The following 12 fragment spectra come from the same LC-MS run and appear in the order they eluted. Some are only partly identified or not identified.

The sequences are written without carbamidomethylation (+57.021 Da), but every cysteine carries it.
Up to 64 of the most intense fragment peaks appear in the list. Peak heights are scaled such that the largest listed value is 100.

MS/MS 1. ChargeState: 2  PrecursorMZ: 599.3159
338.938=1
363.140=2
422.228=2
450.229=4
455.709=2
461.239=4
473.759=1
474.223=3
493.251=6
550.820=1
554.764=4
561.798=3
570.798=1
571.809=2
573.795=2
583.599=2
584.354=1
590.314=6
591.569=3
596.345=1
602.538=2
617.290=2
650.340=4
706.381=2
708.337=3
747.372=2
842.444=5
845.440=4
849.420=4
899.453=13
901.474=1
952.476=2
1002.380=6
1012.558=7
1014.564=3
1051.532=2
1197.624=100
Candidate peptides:
#1 GQLGHENLTTK | strong
Formula: C50H84N16O18
Theoretical neutral mass: 1196.6149 Da
Share of listed intensity explained: 71%
Bond coverage: 7 of 10
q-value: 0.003
Observed mass: 1196.617 Da
Annotated peaks: precursor at 1197.624, y8 at 899.453, y9 at 1012.558, b5 at 493.251, precursor-H2O(2+) at 590.314, y7 at 842.444, b8 at 849.420, y8(2+) at 450.229, y10-H2O(2+) at 561.798, b10 at 1051.532, y10(2+) at 570.798

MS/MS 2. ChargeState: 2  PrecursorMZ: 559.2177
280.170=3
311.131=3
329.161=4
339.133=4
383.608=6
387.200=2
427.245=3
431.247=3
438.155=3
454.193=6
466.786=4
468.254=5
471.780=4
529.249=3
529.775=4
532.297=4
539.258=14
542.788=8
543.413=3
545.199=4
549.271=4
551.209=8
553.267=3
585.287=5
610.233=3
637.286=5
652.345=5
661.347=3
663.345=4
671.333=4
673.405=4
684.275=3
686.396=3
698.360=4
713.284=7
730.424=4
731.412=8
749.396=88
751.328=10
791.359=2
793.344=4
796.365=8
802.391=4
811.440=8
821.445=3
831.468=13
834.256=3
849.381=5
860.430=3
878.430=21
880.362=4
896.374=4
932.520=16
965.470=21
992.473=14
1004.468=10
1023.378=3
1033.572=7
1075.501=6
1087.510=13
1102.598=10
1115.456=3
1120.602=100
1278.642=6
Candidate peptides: unknown
Observed mass: 1116.421 Da

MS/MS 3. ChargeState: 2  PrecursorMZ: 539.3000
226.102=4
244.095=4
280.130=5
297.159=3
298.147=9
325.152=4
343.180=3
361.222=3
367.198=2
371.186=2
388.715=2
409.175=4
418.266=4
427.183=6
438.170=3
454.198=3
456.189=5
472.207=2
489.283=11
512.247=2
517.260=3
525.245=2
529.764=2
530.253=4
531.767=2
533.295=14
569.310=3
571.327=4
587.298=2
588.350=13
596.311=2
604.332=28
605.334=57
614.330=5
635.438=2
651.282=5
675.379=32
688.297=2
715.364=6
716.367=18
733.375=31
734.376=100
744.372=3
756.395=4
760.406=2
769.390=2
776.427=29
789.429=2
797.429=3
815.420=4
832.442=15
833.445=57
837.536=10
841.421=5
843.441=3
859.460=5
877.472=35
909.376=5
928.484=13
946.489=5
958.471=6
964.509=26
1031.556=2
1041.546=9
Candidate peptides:
#1 LSTTSVQSVR | very strong
Formula: C44H80N14O17
Theoretical neutral mass: 1076.5826 Da
Share of listed intensity explained: 25%
Bond coverage: 7 of 9
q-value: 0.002
Observed mass: 1076.585 Da
Annotated peaks: y8 at 877.472, y6 at 675.379, y7 at 776.427, y9 at 964.509, y5 at 588.350, y4 at 489.283, y9-H2O at 946.489, y8-H2O at 859.460, y5-NH3 at 571.327, y3 at 361.222, y7(2+) at 388.715
Likely co-fragmented peptide: ENVEADTGLK, 2+, precursor 538.27. Ions: b2 at 244.095, y4 at 418.266, b4 at 472.207, y5 at 533.295, y6 at 604.332, y7 at 733.375, y8 at 832.442

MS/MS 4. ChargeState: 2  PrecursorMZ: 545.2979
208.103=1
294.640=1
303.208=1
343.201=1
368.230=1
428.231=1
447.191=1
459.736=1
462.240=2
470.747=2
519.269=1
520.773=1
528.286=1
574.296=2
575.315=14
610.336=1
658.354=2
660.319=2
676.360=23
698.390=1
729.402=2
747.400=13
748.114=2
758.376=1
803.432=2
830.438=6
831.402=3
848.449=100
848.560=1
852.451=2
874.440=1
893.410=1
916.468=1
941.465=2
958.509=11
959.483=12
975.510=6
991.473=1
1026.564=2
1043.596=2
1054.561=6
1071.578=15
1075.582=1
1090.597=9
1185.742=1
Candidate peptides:
#1 LQTATSLAER | strong
Formula: C45H80N14O17
Theoretical neutral mass: 1088.5826 Da
Share of listed intensity explained: 65%
Bond coverage: 4 of 9
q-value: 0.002
Observed mass: 1088.581 Da
Annotated peaks: y8 at 848.449, y6 at 676.360, y5 at 575.315, y7 at 747.400, y9-NH3 at 959.483, y8-H2O at 830.438, y6-H2O at 658.354, b3 at 343.201

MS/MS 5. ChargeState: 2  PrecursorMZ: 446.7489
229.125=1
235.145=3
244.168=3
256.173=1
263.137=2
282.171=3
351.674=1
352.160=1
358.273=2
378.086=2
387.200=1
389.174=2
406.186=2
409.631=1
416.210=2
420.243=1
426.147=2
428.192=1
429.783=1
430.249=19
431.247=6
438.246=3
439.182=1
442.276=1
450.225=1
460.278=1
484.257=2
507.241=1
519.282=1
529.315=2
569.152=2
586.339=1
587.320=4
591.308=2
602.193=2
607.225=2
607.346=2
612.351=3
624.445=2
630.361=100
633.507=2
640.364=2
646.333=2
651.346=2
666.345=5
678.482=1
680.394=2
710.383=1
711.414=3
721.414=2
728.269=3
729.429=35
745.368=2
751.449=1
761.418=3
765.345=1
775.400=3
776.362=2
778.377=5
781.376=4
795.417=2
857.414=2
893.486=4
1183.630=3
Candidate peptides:
#1 YVTVWPK | strong
Formula: C45H65N9O10
Theoretical neutral mass: 891.4854 Da
Share of listed intensity explained: 61%
Bond coverage: 5 of 6
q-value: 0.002
Observed mass: 891.483 Da
Annotated peaks: y5 at 630.361, y6 at 729.429, y3 at 430.249, y6-H2O at 711.414, y2 at 244.168, y5-H2O at 612.351, a2 at 235.145, b2 at 263.137, y4 at 529.315, internal-TVWP at 484.257, internal-TVW at 387.200

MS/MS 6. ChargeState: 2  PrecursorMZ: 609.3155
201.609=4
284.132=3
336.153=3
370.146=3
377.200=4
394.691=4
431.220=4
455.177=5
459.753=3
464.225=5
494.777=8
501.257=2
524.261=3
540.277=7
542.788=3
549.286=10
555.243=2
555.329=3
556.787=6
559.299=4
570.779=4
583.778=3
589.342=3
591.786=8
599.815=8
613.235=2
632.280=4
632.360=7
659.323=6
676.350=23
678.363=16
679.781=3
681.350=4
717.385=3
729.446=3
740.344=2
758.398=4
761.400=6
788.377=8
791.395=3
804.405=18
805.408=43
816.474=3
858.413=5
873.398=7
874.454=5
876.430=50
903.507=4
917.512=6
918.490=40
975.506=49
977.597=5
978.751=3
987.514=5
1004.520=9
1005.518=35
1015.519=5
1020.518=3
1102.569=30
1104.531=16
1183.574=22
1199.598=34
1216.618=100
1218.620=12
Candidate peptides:
#1 LEVDEATDVVK | strong
Formula: C52H88N12O21
Theoretical neutral mass: 1216.6187 Da
Share of listed intensity explained: 20%
Bond coverage: 6 of 10
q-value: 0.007
Observed mass: 1216.616 Da
Annotated peaks: y8 at 876.430, y9 at 975.506, y10 at 1104.531, y6 at 632.360, b8 at 873.398, y7 at 761.400, y8-H2O at 858.413, b7-H2O at 740.344

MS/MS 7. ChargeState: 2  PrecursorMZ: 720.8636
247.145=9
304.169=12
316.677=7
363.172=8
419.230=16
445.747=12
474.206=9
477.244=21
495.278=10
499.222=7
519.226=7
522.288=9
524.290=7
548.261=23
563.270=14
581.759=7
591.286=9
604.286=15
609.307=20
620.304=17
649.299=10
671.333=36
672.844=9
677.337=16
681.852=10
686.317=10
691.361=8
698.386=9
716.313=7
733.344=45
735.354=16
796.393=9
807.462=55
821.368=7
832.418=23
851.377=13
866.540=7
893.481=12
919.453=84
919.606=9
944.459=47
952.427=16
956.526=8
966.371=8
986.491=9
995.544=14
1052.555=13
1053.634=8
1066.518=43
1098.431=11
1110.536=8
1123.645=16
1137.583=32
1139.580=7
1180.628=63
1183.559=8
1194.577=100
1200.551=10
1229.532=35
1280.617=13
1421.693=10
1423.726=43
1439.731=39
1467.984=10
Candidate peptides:
#1 VFGAFSVNAESGQK | very strong
Formula: C64H97N17O21
Theoretical neutral mass: 1439.7045 Da
Share of listed intensity explained: 35%
Bond coverage: 9 of 13
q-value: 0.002
Observed mass: 1439.713 Da
Annotated peaks: y12 at 1194.577, y9 at 919.453, y7 at 733.344, y10 at 1066.518, y13(2+) at 671.333, y5 at 548.261, y8 at 832.418, b6 at 609.307, y4 at 419.230, b3 at 304.169, b6-H2O at 591.286, b2 at 247.145, y7-NH3 at 716.313

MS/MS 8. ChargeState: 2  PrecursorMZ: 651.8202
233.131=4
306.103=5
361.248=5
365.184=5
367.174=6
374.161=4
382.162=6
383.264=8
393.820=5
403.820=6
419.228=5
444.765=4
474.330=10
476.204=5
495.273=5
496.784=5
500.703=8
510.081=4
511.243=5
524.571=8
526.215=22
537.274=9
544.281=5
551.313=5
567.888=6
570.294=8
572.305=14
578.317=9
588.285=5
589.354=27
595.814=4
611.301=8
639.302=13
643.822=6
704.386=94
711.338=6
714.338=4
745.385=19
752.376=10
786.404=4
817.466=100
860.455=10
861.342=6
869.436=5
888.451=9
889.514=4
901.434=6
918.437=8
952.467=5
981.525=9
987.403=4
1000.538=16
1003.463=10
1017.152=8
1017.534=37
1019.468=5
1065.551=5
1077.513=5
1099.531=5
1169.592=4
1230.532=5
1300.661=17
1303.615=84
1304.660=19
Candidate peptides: no reliable match
Observed mass: 1301.626 Da

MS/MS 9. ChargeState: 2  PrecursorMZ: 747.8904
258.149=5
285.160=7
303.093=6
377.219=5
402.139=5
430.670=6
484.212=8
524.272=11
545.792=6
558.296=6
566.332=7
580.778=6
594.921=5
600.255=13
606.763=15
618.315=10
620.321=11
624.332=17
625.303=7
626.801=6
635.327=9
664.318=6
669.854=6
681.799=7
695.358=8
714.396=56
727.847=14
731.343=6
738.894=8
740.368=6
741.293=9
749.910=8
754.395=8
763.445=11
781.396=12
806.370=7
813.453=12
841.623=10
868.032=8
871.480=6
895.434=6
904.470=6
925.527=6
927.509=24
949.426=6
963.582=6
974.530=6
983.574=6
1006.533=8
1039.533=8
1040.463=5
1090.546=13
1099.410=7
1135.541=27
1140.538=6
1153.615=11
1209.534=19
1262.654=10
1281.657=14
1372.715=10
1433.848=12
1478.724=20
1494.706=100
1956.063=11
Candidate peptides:
#1 TGVFYGGVPISQNR | strong
Formula: C67H103N19O20
Theoretical neutral mass: 1493.7627 Da
Share of listed intensity explained: 17%
Bond coverage: 5 of 13
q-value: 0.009
Observed mass: 1493.766 Da
Annotated peaks: y6 at 714.396, y9 at 927.509, b8 at 781.396, precursor-H2O(2+) at 738.894, b6 at 625.303, b7-H2O at 664.318, y10(2+) at 545.792, b3 at 258.149

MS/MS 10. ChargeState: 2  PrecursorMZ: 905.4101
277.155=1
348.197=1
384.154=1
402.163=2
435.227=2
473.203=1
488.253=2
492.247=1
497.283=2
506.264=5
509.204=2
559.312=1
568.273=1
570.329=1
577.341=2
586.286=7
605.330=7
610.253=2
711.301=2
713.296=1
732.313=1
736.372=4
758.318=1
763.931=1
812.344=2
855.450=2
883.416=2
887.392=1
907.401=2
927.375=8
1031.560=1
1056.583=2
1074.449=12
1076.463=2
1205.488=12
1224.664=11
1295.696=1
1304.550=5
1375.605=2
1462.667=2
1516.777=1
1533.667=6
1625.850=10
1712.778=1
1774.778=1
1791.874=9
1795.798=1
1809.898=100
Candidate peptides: unidentified
Observed mass: 1808.806 Da

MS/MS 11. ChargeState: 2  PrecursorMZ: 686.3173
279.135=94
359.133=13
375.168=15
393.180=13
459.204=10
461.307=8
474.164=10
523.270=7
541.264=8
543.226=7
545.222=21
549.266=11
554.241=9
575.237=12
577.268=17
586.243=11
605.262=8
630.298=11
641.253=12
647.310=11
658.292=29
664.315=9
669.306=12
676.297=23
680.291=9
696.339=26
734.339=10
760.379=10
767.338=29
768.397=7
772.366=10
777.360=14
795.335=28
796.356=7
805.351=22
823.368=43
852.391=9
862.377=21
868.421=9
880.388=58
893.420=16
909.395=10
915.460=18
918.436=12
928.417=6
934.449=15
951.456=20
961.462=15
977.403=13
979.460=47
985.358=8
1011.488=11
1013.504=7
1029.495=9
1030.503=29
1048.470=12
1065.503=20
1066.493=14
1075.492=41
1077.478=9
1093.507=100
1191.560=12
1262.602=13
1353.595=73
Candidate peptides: no confident match
Observed mass: 1370.620 Da

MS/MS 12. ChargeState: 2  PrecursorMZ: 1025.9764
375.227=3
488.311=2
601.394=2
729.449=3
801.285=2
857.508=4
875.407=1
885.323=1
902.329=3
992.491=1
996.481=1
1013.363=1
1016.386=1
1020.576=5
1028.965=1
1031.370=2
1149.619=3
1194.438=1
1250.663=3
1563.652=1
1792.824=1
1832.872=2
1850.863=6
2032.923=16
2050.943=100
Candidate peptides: unidentified
Observed mass: 2049.938 Da

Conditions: The sample originates from Phytophthora nicotianae. Experimental condition: material: zoospore cell body membrane fraction; time: zoospore stage; medium: V8 liquid medium, then 2% water agar for 7 days, zoospores released in water; extract: membrane-enriched (Mem-PER), SDS-PAGE gel band in-gel tryptic digest. The protease used was trypsin. The experiment used timsTOF Pro as its mass spectrometer.